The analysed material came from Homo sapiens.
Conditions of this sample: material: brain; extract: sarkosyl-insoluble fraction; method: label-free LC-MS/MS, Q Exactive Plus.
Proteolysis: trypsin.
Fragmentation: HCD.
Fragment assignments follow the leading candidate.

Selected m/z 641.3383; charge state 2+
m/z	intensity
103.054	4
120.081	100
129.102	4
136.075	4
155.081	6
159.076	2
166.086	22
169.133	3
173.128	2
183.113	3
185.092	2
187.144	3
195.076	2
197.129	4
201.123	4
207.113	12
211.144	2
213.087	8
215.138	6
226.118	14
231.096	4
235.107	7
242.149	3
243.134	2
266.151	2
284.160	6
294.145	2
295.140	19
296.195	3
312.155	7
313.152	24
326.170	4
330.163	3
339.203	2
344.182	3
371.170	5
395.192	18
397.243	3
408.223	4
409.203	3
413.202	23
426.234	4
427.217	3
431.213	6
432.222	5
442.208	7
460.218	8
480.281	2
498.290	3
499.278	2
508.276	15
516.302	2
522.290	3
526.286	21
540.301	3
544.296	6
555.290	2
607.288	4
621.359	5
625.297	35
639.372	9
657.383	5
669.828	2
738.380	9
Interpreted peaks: F immonium (120.081), int PG (155.081), int AS (159.076), y1 (166.086), int TV-CO (173.128), int TV-H2O (183.113), int TI-CO (187.144), int TI-H2O (197.129), int TV (201.123), int SF-CO (207.113), int LP (211.144), b2-H2O (213.087), int TI (215.138), int PGA (226.118), b2 (231.096), int SF (235.107), b3-H2O (312.155), y2 (313.152), b3 (330.163), int LPGA (339.203), b4-H2O (413.202), b4 (431.213), int PGASF (460.218), a5 (516.302), b5-H2O (526.286), b5 (544.296), y6-H2O (607.288), y6 (625.297), b6-H2O (639.372), b6 (657.383), y7 (738.380)
Top candidate: ETVTILPGASFF (secure)
Elemental formula: C61H92N12O18
Calculated mass: 1280.6653 Da
Explained intensity: 70%
Backbone bonds with an ion: 7 of 11
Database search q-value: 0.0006
From protein: Succinyl-CoA:3-ketoacid coenzyme A transferase 1, mitochondrial (OXCT1, P55809)
Peptide ends: one end was not made by the enzyme
Order taken from the database: E1-T2, P7-S10